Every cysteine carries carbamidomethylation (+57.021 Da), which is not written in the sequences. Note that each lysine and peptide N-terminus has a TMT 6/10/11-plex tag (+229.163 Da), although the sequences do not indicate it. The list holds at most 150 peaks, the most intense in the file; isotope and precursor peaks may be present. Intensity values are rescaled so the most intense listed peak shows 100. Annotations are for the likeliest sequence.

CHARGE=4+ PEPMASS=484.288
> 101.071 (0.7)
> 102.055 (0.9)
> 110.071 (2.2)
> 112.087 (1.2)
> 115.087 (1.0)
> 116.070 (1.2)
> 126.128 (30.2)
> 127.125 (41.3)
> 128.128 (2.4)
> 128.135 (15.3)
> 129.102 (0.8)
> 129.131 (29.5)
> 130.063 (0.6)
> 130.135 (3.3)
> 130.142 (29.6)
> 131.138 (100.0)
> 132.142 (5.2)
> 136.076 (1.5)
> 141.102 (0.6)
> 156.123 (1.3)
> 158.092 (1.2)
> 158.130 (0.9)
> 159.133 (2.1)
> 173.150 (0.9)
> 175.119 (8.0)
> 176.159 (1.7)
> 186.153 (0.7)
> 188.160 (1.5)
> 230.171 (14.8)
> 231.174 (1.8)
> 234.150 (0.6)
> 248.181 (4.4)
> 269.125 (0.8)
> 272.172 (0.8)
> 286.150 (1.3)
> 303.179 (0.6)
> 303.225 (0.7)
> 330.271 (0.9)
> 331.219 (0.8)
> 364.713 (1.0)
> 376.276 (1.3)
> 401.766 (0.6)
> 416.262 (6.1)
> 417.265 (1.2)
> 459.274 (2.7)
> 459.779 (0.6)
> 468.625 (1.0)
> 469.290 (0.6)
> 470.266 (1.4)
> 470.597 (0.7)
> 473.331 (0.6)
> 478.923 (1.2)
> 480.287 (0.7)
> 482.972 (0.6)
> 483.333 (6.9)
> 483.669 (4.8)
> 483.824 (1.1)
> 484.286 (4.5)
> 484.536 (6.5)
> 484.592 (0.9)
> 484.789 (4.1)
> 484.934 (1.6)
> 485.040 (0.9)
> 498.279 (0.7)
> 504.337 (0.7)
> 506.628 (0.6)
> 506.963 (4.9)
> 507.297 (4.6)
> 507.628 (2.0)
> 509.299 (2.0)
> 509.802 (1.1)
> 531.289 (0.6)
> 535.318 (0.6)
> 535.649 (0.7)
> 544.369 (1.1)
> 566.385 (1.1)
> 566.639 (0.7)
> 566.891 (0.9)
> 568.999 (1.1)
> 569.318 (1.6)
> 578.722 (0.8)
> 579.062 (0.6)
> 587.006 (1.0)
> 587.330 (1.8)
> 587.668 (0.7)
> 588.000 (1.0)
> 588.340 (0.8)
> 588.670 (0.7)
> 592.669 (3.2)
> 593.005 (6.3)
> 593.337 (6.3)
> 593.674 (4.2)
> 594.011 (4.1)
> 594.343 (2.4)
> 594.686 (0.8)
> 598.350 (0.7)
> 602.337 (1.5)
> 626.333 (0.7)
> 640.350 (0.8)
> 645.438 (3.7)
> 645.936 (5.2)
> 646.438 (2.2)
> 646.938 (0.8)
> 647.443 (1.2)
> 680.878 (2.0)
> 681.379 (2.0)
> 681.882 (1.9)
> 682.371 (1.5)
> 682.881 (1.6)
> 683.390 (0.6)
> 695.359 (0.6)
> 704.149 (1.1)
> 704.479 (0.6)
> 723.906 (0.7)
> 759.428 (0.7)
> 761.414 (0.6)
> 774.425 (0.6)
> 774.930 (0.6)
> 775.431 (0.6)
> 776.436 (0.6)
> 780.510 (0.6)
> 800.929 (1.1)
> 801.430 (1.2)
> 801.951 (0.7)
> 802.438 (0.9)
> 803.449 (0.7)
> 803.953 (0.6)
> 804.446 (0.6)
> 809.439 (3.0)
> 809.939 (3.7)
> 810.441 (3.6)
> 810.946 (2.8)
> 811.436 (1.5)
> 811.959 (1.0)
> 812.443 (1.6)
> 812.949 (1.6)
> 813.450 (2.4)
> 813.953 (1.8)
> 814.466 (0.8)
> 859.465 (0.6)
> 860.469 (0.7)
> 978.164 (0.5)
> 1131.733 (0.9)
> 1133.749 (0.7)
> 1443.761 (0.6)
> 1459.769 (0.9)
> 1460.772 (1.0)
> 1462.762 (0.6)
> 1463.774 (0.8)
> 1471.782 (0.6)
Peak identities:
m/z 101.071: imm. Q
m/z 102.055: imm. E
m/z 112.087: imm. R-NH3
m/z 126.128: reporter ion
m/z 127.125: reporter ion
m/z 128.128: reporter ion
m/z 128.135: reporter ion
m/z 129.131: reporter ion
m/z 130.135: reporter ion
m/z 130.142: reporter ion
m/z 131.138: reporter ion
m/z 132.142: reporter ion isotope
m/z 158.092: y1-NH3
m/z 175.119: y1
m/z 230.171: whole tag
m/z 231.174: whole tag isotope
m/z 286.150: y2-NH3
m/z 303.179: y2
m/z 303.225: a1
m/z 331.219: b1
m/z 401.766: b3 2+
m/z 416.262: y3
m/z 417.265: y3 isotope
m/z 459.274: b4 2+
m/z 459.779: b4 2+ isotope
m/z 468.625: b6 3+
m/z 484.286: prec 4+
m/z 484.536: prec 4+ isotope
m/z 484.789: prec 4+ 2nd isotope
m/z 485.040: prec 4+ 3rd isotope
m/z 506.963: b7 3+
m/z 507.297: b7 3+ isotope
m/z 507.628: b7 3+ 2nd isotope
m/z 509.299: y6 2+
m/z 509.802: y6 2+ isotope
m/z 531.289: y4
m/z 535.318: y9 3+
m/z 535.649: y9 3+ isotope
m/z 602.337: KDE internal
Sequence: TNKDEKDIQR
Est. probability: 99%
Next best: none found
Formula: C74[13C]12H147N20[15N]3O26 | Matched intensity: 67% | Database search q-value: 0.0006 | Species: Mus musculus | Measured neutral mass: 1933.123 Da | Order taken from the database: N2-K3, E5-K6

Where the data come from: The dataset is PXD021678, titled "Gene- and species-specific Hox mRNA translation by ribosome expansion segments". Material from Mus musculus was analysed. Experimental condition: strain: C3H/10T1/2; material: cell lysate; extract: 4xS1m aptamer RNA pulldown, RNase A eluate. Protease for the digest: trypsin. The spectra come from LTQ Orbitrap Elite, and fragmentation was by HCD.